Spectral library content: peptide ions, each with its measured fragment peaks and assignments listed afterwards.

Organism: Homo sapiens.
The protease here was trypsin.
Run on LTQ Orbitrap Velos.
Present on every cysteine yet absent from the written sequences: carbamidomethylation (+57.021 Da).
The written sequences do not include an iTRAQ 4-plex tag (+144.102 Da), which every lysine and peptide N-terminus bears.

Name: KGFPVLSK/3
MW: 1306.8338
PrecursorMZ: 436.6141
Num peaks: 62
110.070 5
120.080 3 imm. F
136.075 2
145.106 5 tag ion
145.115 2
163.117 5
169.132 14 int(PV-CO)
175.118 2
195.157 3
197.127 7 int(PV)
209.156 2 b1++
223.669 1
228.181 2
237.175 1
237.665 4 b2++
289.209 1
291.213 20 y1
296.202 6
297.202 64
301.197 1
310.198 5
311.200 59 b3++
337.731 4
344.228 3 y5++
345.227 2
345.729 14
359.229 1
359.726 8 b4++
376.241 2
378.245 44 y2
387.237 1
387.740 2
394.262 2
395.262 20
401.221 1 int(GFPV)
408.259 1
408.760 2 y6-H2O++
409.260 14 b5++
426.707 2
430.239 1
434.726 1
444.245 13
444.495 100
449.296 2
451.244 1
465.802 2 b6++
473.317 4 y3-H2O
477.292 1
489.325 3
491.328 60 y3
582.370 4
590.396 16 y4
593.398 19 a3
602.337 1
619.390 3
621.393 28 b3
660.328 1
685.448 1
687.447 17 y5
741.382 1
789.518 2 a5
817.512 5 b5
Est. probability: 99%

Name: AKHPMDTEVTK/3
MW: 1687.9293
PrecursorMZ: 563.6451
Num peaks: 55
145.106 3 tag ion
153.101 4
201.104 6 int(PM-CO)
228.180 1
229.099 3 int(PM)
291.213 11 y1
299.206 9
313.203 7 b3++
344.125 3 int(PMD)
361.730 2 b4++
389.249 2
392.260 10 y2
413.251 6
427.248 5 b5++
444.239 12
444.573 100
460.345 1 a2
463.287 1
483.761 2
484.263 2
484.762 24 b6++
488.340 6 b2
491.328 13 y3
509.310 2
523.764 2 y8-H2O++
526.280 5 b7-H2O++
532.771 4 y8++
535.285 2 b7++
538.037 1
557.643 5 precursor-H2O+++
558.668 1
574.213 2 int(PMDTE)
577.795 1
585.809 2
590.800 3 b8-H2O++
592.292 1 y9-H2O++
597.403 12 a3
599.806 8 b8++
602.360 2 y4-H2O
620.370 6 y4
623.396 1
625.398 17 b3
649.339 2 b9++
675.386 1
701.398 2
703.410 1 y5-H2O
710.398 1
721.416 13 y5
772.916 5
774.449 5
818.431 2 y6-H2O
824.413 1
836.443 11 y6
967.480 2 y7
1064.528 1 y8
Est. probability: 99%